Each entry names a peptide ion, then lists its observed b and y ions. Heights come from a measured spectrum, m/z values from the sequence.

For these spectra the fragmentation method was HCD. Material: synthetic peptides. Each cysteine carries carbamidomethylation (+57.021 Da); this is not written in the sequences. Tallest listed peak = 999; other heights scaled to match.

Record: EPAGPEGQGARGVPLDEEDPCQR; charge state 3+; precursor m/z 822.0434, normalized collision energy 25
175.119 <37> <y1>
227.103 <155> <b2>
280.634 <59> <y4++>
298.140 <32> <b3>
338.148 <43> <y5++>
355.161 <77> <b4>
463.208 <17> <y3>
560.261 <764> <y4>
603.797 <88> <b13++>
629.772 <999> <y10++>
675.288 <116> <y5>
766.379 <48> <b16++>
785.868 <47> <y13++>
804.331 <172> <y6>
821.386 <45> <y14++>
823.358 <80> <b9>
849.897 <266> <y15++>
895.421 <20> <b18++>
913.926 <106> <y16++>
933.373 <131> <y7>
942.437 <452> <y17++>
952.935 <81> <b19++>
1006.958 <40> <y18++>
1048.400 <248> <y8>
1055.484 <339> <y19++>
1083.995 <232> <y20++>
1119.514 <188> <y21++>
1161.484 <66> <y9>
1206.586 <36> <b13>
1258.537 <722> <y10>

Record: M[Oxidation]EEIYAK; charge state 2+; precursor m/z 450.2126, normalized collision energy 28
147.113 <999> <y1>
218.150 <385> <y2>
277.085 <222> <b2>
381.213 <460> <y3>
406.128 <171> <b3>
494.297 <378> <y4>
519.212 <66> <b4>
623.340 <534> <y5>
752.383 <220> <y6>

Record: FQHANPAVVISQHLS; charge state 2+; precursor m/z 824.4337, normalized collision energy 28
110.071 <828> <H immonium>
356.193 <653> <y3>
413.193 <753> <b3>
433.219 <185> <b8++>
482.754 <131> <b9++>
484.230 <503> <b4>
571.283 <446> <y5>
598.273 <912> <b5>
684.367 <309> <y6>
686.870 <971> <y13++>
715.370 <951> <b13++>
766.363 <221> <b7>
771.912 <718> <b14++>
783.436 <999> <y7>
865.432 <450> <b8>
964.500 <299> <b9>
1050.594 <923> <y10>
1077.584 <369> <b10>
1164.616 <572> <b11>
1164.637 <572> <y11>
1235.674 <258> <y12>
1292.675 <297> <b12>

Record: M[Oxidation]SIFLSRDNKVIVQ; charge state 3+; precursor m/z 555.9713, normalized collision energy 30
147.076 <620> <y1>
235.075 <263> <b2>
246.145 <376> <y2>
348.159 <279> <b3>
359.229 <42> <y3>
486.285 <36> <y8++>
495.227 <32> <b4>
529.801 <228> <y9++>
586.343 <365> <y10++>
604.808 <32> <b10++>
654.342 <95> <b11++>
659.878 <999> <y11++>
710.884 <41> <b12++>
716.420 <310> <y12++>
759.936 <242> <y13++>

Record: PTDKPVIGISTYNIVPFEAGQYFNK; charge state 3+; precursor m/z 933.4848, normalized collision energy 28
147.113 <22> <y1>
199.108 <14> <b2>
261.156 <35> <y2>
314.135 <31> <b3>
408.224 <32> <y3>
442.230 <79> <b4>
461.274 <10> <b9++>
504.790 <13> <b10++>
539.282 <15> <b5>
555.314 <24> <b11++>
571.287 <52> <y4>
600.788 <316> <y10++>
636.845 <17> <b12++>
638.351 <89> <b6>
650.322 <84> <y11++>
693.867 <434> <b13++>
699.346 <16> <y5>
750.409 <320> <b14++>
751.435 <188> <b7>
756.367 <50> <y6>
799.943 <72> <b15++>
808.456 <53> <b8>
827.405 <93> <y7>
848.469 <25> <b16++>
921.540 <103> <b9>
939.457 <23> <y16++>
956.447 <70> <y8>
1008.572 <32> <b10>
1103.516 <43> <y9>
1109.620 <31> <b11>
1114.583 <14> <b21++>
1200.568 <999> <y10>
1272.683 <36> <b12>
1299.637 <182> <y11>
1386.726 <59> <b13>
1412.721 <30> <y12>
1499.810 <35> <b14>
1526.764 <33> <y13>
1598.879 <74> <b15>

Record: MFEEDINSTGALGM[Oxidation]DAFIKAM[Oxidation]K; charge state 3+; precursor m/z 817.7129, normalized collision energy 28
147.113 <223> <y1>
279.116 <487> <b2>
294.148 <157> <y2>
365.185 <201> <y3>
408.159 <310> <b3>
572.280 <166> <y10++>
628.823 <183> <y11++>
652.228 <202> <b5>
692.852 <160> <y13++>
743.376 <259> <y14++>
786.892 <187> <y15++>
843.913 <649> <y16++>
900.455 <352> <y17++>
957.969 <417> <y18++>
1022.490 <475> <y19++>
1087.011 <999> <y20++>
1143.554 <288> <y10>
1160.545 <218> <y21++>
1256.638 <193> <y11>

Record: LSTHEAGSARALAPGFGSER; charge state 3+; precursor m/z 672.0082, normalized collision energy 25
175.119 <189> <y1>
201.123 <144> <b2>
375.182 <266> <y7++>
439.230 <146> <b4>
541.273 <56> <b11++>
568.273 <270> <b5>
595.283 <86> <y5>
597.815 <176> <b12++>
633.333 <518> <b13++>
639.310 <146> <b6>
688.357 <554> <y14++>
723.876 <944> <y15++>
749.358 <334> <y7>
788.397 <999> <y16++>
820.395 <112> <y8>
856.927 <321> <y17++>
907.451 <282> <y18++>
920.453 <98> <b19++>
950.967 <136> <y19++>
1004.516 <89> <y10>

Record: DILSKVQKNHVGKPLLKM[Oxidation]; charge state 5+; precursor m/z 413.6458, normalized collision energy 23
166.053 <268> <y1>
229.118 <828> <b2>
309.188 <453> <y5++>
342.202 <61> <b3>
346.876 <59> <y9+++>
384.890 <63> <y10+++>
401.746 <97> <y7++>
451.281 <229> <y8++>
470.275 <57> <y12+++>
503.297 <411> <y13+++>
519.810 <100> <y9++>
520.316 <171> <y4>
545.996 <464> <y14+++>
575.006 <999> <y15+++>
576.832 <54> <y10++>
617.369 <177> <y5>
754.443 <49> <y13++>
802.486 <28> <y7>

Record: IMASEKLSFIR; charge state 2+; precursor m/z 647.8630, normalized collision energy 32
175.119 <247> <y1>
245.132 <483> <b2>
288.203 <43> <y2>
316.169 <126> <b3>
382.245 <75> <y6++>
403.201 <22> <b4>
435.271 <75> <y3>
446.766 <29> <y7++>
490.282 <237> <y8++>
522.303 <353> <y4>
525.801 <564> <y9++>
532.244 <16> <b5>
591.321 <718> <y10++>
635.388 <477> <y5>
763.482 <370> <y6>
773.423 <49> <b7>
860.455 <10> <b8>
892.525 <218> <y7>
979.557 <446> <y8>
1007.523 <24> <b9>
1050.594 <999> <y9>
1120.607 <12> <b10>
1181.635 <141> <y10>

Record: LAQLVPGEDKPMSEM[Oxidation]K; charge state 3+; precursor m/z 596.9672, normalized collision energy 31
147.113 <82> <y1>
185.128 <119> <b2>
294.148 <68> <y2>
313.187 <278> <b3>
426.271 <83> <b4>
510.223 <38> <y4>
525.340 <15> <b5>
584.255 <48> <y10++>
632.781 <999> <y11++>
682.315 <224> <y12++>
738.316 <141> <y6>
738.857 <64> <y13++>
802.887 <40> <y14++>
866.411 <19> <y7>
981.438 <19> <y8>
1167.502 <36> <y10>
1264.555 <118> <y11>

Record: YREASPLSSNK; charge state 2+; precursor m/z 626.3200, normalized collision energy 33
147.113 <521> <y1>
261.156 <531> <y2>
320.172 <105> <b2>
348.188 <416> <y3>
352.672 <329> <b6++>
409.214 <81> <b7++>
435.220 <453> <y4>
449.214 <52> <b3>
452.730 <97> <b8++>
520.251 <126> <b4>
544.788 <61> <y10++>
607.283 <742> <b5>
645.357 <259> <y6>
704.336 <35> <b6>
732.389 <113> <y7>
803.426 <62> <y8>
817.420 <999> <b7>
904.452 <587> <b8>
932.468 <94> <y9>
991.484 <492> <b9>
1105.527 <500> <b10>

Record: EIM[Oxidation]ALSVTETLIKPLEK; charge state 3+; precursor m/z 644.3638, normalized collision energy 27
147.113 <64> <y1>
243.134 <76> <b2>
276.155 <37> <y2>
364.239 <13> <y6++>
389.239 <13> <y3>
390.169 <39> <b3>
420.781 <12> <y7++>
461.206 <31> <b4>
471.305 <31> <y8++>
486.292 <169> <y4>
535.826 <38> <y9++>
574.291 <18> <b5>
586.350 <206> <y10++>
614.387 <110> <y5>
635.884 <175> <y11++>
679.401 <999> <y12++>
727.471 <122> <y6>
735.943 <474> <y13++>
771.461 <624> <y14++>
840.555 <59> <y7>
844.979 <288> <y15++>
941.603 <79> <y8>
1070.646 <47> <y9>
1171.693 <107> <y10>
1270.762 <11> <y11>
1357.794 <34> <y12>